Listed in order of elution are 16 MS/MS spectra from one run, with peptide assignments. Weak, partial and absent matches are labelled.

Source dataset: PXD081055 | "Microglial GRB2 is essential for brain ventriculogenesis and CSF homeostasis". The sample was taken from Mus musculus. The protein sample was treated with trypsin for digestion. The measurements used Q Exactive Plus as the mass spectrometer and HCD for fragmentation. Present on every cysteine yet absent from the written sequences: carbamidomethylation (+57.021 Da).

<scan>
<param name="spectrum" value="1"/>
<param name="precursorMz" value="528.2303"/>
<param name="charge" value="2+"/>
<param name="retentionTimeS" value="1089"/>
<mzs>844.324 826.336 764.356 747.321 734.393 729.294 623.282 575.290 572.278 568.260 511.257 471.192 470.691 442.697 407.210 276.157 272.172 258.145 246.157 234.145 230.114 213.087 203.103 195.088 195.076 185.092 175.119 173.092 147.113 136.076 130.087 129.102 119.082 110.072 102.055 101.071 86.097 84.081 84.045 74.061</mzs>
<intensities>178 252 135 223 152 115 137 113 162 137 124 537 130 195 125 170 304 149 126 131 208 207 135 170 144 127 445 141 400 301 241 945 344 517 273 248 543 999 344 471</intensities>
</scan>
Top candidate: TQEEYEEK (very strong)
Calculated monoisotopic mass: 1054.4455 Da; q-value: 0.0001; Organism: Mus musculus; Order not fixed by the main ion series: T1-Q2, Y5-E6
Fragment assignments: a1+ 74.061, immonium E-H2O 84.045, immonium K-NH3 84.081, immonium Q 101.071, immonium E 102.055, y1-H2O+ 129.102, y1-NH3+ 130.087, immonium Y 136.076, y1+ 147.113, b2-NH3+ 213.087, b2+ 230.114, y2-H2O+ 258.145, y2+ 276.157, y4+ 568.260, y6+ 826.336

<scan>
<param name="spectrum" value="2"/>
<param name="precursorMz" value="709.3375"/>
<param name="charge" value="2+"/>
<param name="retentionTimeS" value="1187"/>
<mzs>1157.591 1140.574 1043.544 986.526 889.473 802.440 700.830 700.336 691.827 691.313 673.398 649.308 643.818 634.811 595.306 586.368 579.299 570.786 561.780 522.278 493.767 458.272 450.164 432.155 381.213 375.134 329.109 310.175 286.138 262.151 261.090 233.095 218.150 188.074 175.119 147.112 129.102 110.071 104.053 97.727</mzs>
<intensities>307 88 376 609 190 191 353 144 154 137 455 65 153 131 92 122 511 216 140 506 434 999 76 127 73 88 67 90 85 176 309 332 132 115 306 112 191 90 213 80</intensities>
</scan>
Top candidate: MENGPSESKPVSR (very strong)
Calculated monoisotopic mass: 1416.6667 Da; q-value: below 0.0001; Organism: Mus musculus; Order not fixed by the main ion series: P10-V11
Fragment assignments: immonium M 104.053, y1+ 175.119, a2+ 233.095, b2+ 261.090, y2+ 262.151, b3+ 375.134, b4+ 432.155, y4+ 458.272, y9++ 493.767, y10++ 522.278, y11-NH3++ 570.786, y11++ 579.299, y5+ 586.368, y12-H2O++ 634.811, y12++ 643.818, y6+ 673.398, p-H2O++ 700.336, p-NH3++ 700.830, y7+ 802.440, y8+ 889.473, y9+ 986.526, y10+ 1043.544, y11-NH3+ 1140.574, y11+ 1157.591

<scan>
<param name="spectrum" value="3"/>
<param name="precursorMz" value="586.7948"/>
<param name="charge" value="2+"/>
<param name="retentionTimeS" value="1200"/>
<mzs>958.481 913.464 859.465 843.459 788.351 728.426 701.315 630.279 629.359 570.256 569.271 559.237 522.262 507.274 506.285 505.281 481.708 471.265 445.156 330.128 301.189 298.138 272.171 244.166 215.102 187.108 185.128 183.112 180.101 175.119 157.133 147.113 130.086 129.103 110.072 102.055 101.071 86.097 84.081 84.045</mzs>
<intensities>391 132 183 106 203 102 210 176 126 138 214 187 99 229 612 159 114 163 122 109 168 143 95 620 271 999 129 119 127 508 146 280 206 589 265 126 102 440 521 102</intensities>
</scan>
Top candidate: DVDDVQEKPK (very strong)
Calculated monoisotopic mass: 1171.5721 Da; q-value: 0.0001; Organism: Mus musculus; Order not fixed by the main ion series: D1-V2, Q6-K8
Fragment assignments: immonium E-H2O 84.045, immonium K-NH3 84.081, immonium Q 101.071, immonium E 102.055, y1-H2O+ 129.103, y1-NH3+ 130.086, y1+ 147.113, a2+ 187.108, b2+ 215.102, y2+ 244.166, b3+ 330.128, b4+ 445.156, y5+ 629.359, y6+ 728.426, y7+ 843.459, y8+ 958.481

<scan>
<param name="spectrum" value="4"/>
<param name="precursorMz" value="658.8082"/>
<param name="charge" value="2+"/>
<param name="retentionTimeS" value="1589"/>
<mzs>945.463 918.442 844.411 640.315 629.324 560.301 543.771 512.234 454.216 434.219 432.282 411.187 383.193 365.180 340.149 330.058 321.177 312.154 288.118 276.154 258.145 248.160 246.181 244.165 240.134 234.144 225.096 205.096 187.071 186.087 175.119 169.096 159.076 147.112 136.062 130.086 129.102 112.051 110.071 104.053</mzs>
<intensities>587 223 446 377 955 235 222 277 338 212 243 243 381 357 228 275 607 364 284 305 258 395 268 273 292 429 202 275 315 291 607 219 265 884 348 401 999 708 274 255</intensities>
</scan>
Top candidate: GEGQTSQPLEDR (strong)
Calculated monoisotopic mass: 1315.6004 Da; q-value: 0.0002; Organism: Mus musculus; Order not fixed by the main ion series: G1-E2, G3-Q4, S6-Q7, P8-D11
Fragment assignments: a2+ 159.076, y1+ 175.119, b2+ 187.071, y5+ 629.324, y7+ 844.411, y8+ 945.463

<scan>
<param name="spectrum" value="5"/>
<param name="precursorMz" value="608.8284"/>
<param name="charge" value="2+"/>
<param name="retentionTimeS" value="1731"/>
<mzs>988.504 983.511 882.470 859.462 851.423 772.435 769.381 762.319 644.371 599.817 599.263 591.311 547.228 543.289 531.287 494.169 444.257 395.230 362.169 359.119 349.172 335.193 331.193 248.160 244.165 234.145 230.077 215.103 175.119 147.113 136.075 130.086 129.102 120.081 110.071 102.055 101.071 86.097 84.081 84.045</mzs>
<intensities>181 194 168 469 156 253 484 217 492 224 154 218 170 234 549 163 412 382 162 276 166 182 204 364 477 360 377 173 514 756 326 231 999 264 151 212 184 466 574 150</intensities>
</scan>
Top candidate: RSTPTPELTSK (very strong)
Calculated monoisotopic mass: 1215.6459 Da; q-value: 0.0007; Organism: Mus musculus; Order not fixed by the main ion series: R1-T5, P6-E7
Fragment assignments: immonium E-H2O 84.045, immonium K-NH3 84.081, immonium L/I 86.097, immonium E 102.055, y1-H2O+ 129.102, y1-NH3+ 130.086, y1+ 147.113, y2+ 234.145, y3+ 335.193, b5+ 543.289, b7+ 769.381, b8+ 882.470, b9+ 983.511
Probable second peptide in the scan: NDESQLSPATR, 2+, precursor 609.29. Ions: y1+ 175.119, b2+ 230.077, b3+ 359.119, y4+ 444.257, y5+ 531.287, y6+ 644.371, y7+ 772.435, y8+ 859.462, y9+ 988.504

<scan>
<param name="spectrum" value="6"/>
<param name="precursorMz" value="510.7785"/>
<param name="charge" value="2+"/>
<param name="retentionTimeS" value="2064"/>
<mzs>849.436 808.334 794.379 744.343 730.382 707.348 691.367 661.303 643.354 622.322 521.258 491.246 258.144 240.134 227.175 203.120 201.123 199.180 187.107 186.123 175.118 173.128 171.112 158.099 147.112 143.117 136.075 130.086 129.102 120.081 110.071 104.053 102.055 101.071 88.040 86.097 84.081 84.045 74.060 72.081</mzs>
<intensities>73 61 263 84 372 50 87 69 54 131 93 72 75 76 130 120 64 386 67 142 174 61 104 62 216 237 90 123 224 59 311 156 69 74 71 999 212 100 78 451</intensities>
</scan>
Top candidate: ILSSVQAM[Oxidation]R (very strong)
Calculated monoisotopic mass: 1019.5434 Da; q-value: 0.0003; Order not fixed by the main ion series: S4-M8
Fragment assignments: immonium V 72.081, immonium Q-NH3 84.045, immonium L/I 86.097, immonium Q 101.071, immonium M 104.053, LS-CO internal 173.128, y1+ 175.118, SV internal 187.107, a2+ 199.180, LS internal 201.123, b2+ 227.175, y6-CH4SO+ 643.354, y6+ 707.348, y7-CH4SO+ 730.382, y7+ 794.379

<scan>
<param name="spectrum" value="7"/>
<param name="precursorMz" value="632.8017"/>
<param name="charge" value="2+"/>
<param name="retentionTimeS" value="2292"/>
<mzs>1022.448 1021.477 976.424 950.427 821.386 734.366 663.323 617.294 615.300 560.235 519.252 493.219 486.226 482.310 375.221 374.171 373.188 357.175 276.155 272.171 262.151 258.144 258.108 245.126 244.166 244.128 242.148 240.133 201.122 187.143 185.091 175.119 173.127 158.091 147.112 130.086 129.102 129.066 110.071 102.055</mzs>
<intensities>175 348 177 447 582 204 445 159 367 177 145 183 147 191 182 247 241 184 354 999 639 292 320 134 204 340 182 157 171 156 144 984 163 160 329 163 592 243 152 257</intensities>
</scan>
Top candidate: SGVAESAGLACSR (very strong)
Calculated monoisotopic mass: 1263.5877 Da; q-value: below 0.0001; Organism: Mus musculus; Order not fixed by the main ion series: S1-V3, G8-L9, A10-C11
Fragment assignments: immonium E 102.055, y1-NH3+ 158.091, y1+ 175.119, AGL internal 242.148, b3+ 244.128, y2-NH3+ 245.126, y2+ 262.151, GVAE internal 357.175, y4+ 493.219, y6+ 663.323, y7+ 734.366, y8+ 821.386, y9+ 950.427, y10+ 1021.477

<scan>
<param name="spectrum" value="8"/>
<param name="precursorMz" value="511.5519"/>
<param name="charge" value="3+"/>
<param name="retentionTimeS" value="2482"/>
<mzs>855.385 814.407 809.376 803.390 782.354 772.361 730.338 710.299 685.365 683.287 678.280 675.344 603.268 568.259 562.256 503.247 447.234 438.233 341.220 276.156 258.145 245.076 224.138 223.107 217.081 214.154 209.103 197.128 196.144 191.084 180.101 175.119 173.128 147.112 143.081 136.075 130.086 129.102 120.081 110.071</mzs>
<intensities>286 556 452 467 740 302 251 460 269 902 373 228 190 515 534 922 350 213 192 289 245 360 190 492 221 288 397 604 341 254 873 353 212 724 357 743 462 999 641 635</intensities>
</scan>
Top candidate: LM[Oxidation]ESHGFEEYM[Oxidation]K (weak)
Fragment assignments: immonium H 110.071, immonium F 120.081, y1-H2O+ 129.102, y1-NH3+ 130.086, immonium Y 136.075, y1+ 147.112, b2-CH4SO+ 197.128, y7-CH4SO+ 855.385

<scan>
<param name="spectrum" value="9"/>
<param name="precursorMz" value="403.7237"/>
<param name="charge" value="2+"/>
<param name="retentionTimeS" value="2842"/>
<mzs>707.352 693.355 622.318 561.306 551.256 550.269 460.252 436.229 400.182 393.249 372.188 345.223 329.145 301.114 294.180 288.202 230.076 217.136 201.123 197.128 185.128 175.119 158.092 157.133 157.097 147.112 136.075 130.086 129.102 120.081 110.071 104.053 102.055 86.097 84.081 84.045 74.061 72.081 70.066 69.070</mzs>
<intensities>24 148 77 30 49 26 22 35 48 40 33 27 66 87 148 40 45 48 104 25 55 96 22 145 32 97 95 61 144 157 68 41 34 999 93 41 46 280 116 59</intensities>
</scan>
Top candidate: IANDVFK (very strong)
Calculated monoisotopic mass: 805.4334 Da; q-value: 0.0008; Organism: Mus musculus; Order not fixed by the main ion series: N3-D4
Fragment assignments: immonium V 72.081, immonium K-NH3 84.081, immonium L/I 86.097, immonium F 120.081, y1-H2O+ 129.102, y1-NH3+ 130.086, y1+ 147.112, a2+ 157.133, b2+ 185.128, ND internal 230.076, y2+ 294.180, AND internal 301.114, NDV internal 329.145, y3+ 393.249, ANDV internal 400.182, y5+ 622.318, y6+ 693.355

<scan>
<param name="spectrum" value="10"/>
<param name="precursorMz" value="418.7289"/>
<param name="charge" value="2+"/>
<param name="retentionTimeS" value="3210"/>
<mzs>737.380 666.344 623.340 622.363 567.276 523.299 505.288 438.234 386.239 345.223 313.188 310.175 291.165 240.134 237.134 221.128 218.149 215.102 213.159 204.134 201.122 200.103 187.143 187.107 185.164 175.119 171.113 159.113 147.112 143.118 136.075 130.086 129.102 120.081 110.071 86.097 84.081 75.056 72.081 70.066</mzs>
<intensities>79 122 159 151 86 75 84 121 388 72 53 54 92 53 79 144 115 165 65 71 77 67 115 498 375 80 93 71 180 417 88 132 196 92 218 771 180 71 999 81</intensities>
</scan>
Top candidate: GIVEFSGK (strong); VSDFGLAK (very weak)
Calculated monoisotopic mass: 835.4440 Da; Order not fixed by the main ion series: G1-I2
Fragment assignments for the first candidate: immonium V 72.081, immonium K-NH3 84.081, immonium L/I 86.097, immonium F 120.081, y1-H2O+ 129.102, y1-NH3+ 130.086, a2+ 143.118, y1+ 147.112, b2+ 171.113, IV-CO internal 185.164, y2-NH3+ 187.107, y2+ 204.134, IV internal 213.159, y3+ 291.165, y4+ 438.234, y5+ 567.276, y6+ 666.344

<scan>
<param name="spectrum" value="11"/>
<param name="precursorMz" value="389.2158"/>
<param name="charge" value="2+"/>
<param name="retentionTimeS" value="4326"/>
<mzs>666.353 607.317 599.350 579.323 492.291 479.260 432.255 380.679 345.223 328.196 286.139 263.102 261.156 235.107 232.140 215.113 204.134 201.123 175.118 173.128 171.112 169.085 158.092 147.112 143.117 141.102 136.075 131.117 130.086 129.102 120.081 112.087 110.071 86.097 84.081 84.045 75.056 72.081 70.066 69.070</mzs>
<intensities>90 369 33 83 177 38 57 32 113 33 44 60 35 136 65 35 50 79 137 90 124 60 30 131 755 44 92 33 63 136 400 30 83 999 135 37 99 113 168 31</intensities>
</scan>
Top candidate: GIDFIGR (very strong)
Calculated monoisotopic mass: 776.4181 Da; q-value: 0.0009; Organism: Mus musculus; Order not fixed by the main ion series: G1-I2
Fragment assignments: immonium L/I 86.097, immonium R-NH3 112.087, immonium F 120.081, a2+ 143.117, y1-NH3+ 158.092, b2+ 171.112, y1+ 175.118, y2-NH3+ 215.113, y2+ 232.140, DF-CO internal 235.107, DF internal 263.102, b3+ 286.139, y3-NH3+ 328.196, y3+ 345.223, y4+ 492.291, y5+ 607.317

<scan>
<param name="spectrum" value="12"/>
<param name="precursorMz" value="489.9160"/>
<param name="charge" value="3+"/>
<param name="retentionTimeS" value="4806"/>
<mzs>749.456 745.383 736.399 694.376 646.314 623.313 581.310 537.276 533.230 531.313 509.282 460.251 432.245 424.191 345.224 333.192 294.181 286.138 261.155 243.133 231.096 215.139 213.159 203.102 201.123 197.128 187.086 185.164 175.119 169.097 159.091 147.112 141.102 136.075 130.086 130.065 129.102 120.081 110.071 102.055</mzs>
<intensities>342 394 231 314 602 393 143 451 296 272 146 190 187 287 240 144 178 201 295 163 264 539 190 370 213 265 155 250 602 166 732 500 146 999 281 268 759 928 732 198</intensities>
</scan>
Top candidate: HTGQIWVLENDR (very strong)
Calculated monoisotopic mass: 1466.7266 Da; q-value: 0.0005; Organism: Mus musculus; Order not fixed by the main ion series: H1-Q4, E9-D11
Fragment assignments: immonium E 102.055, immonium H 110.071, immonium W 159.091, y1+ 175.119, b4+ 424.191, a5+ 509.282, y4+ 533.230, b5+ 537.276, y5+ 646.314, y6+ 745.383

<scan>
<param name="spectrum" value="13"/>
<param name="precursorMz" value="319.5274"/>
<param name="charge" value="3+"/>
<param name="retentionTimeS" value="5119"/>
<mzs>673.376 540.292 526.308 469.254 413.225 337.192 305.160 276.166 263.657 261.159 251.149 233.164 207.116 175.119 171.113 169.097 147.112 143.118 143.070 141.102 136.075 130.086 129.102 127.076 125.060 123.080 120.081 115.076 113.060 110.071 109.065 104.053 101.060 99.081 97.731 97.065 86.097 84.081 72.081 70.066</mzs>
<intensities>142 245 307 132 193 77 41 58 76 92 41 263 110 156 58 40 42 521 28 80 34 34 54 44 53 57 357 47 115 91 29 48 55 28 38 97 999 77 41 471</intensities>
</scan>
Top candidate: GLLFLHTR (very strong)
Calculated monoisotopic mass: 955.5603 Da; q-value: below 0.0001; Organism: Mus musculus; Order not fixed by the main ion series: G1-L2
Fragment assignments: immonium L/I 86.097, immonium H 110.071, immonium F 120.081, a2+ 143.118, b2+ 171.113, y1+ 175.119, y3++ 207.116, LF-CO internal 233.164, LH internal 251.149, LF internal 261.159, y4++ 263.657, y2+ 276.166, y5++ 337.192, y3+ 413.225, y4+ 526.308, y5+ 673.376

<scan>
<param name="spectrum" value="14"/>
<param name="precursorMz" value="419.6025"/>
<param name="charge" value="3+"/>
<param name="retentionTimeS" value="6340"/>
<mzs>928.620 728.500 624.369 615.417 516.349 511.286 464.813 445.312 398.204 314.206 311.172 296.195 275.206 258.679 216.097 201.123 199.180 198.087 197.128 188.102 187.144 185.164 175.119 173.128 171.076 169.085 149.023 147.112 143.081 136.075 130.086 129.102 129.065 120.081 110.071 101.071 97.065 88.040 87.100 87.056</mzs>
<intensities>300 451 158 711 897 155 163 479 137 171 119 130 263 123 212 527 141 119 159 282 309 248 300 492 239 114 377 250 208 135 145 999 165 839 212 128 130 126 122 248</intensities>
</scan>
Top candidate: NTISLLVAGLKK (very strong)
Calculated monoisotopic mass: 1255.7864 Da; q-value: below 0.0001; Organism: Mus musculus; Order not fixed by the main ion series: N1-T2, S4-L5, G9-L10
Fragment assignments: a1+ 87.056, AG-CO internal 101.071, AG internal 129.065, y1-H2O+ 129.102, y1-NH3+ 130.086, y1+ 147.112, IS-CO internal 173.128, a2+ 188.102, b2-H2O+ 198.087, IS internal 201.123, b2+ 216.097, y5++ 258.679, y2+ 275.206, ISL-H2O internal 296.195, b3-H2O+ 311.172, ISL internal 314.206, b4-H2O+ 398.204, y4+ 445.312, y9++ 464.813, b5-H2O+ 511.286, y5+ 516.349, y6+ 615.417, b6-H2O+ 624.369, y7+ 728.500, y9+ 928.620

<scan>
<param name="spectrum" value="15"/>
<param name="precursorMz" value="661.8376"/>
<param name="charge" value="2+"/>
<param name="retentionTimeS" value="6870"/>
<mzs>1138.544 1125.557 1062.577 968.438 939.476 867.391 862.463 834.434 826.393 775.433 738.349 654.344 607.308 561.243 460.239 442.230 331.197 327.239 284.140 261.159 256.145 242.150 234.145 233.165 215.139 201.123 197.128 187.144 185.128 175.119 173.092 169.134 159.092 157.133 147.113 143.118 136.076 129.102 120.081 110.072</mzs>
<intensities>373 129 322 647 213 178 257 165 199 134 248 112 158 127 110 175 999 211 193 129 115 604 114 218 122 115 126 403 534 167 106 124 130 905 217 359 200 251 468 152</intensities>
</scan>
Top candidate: ALGITEMFEPSK (very strong)
Calculated monoisotopic mass: 1321.6588 Da; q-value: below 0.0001; Organism: Mus musculus; Order not fixed by the main ion series: A1-L2
Fragment assignments: immonium F 120.081, y1-H2O+ 129.102, y1+ 147.113, a2+ 157.133, b2+ 185.128, IT-CO internal 187.144, IT-H2O internal 197.128, IT internal 215.139, y2+ 234.145, b3+ 242.150, y3+ 331.197, y4-H2O+ 442.230, y4+ 460.239, y5+ 607.308, y6+ 738.349, y7+ 867.391, y8+ 968.438, y10+ 1138.544

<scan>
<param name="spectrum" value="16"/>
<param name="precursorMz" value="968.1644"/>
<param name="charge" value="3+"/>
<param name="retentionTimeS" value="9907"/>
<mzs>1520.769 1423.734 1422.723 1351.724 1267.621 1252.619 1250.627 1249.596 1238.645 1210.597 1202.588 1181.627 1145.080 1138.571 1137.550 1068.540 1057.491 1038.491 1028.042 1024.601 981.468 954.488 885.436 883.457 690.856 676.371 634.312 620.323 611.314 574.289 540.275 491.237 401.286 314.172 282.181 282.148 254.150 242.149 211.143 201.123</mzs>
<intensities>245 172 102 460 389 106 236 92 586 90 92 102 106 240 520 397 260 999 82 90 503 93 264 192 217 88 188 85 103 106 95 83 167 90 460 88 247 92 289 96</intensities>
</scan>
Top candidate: TTPIAMSFAQFENILGINAHTEDLLR (strong)
Calculated monoisotopic mass: 2901.4695 Da; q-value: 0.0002; Organism: Mus musculus; Order not fixed by the main ion series: T1-I14, H20-D23, L24-R26
Fragment assignments: b3-H2O+ 282.148, PIA internal 282.181, y5-H2O++ 314.172, y3+ 401.286, y11-NH3++ 611.314, y12++ 676.371, y7+ 883.457, y8+ 954.488, y9+ 1068.540, y10+ 1181.627, y11+ 1238.645, y12+ 1351.724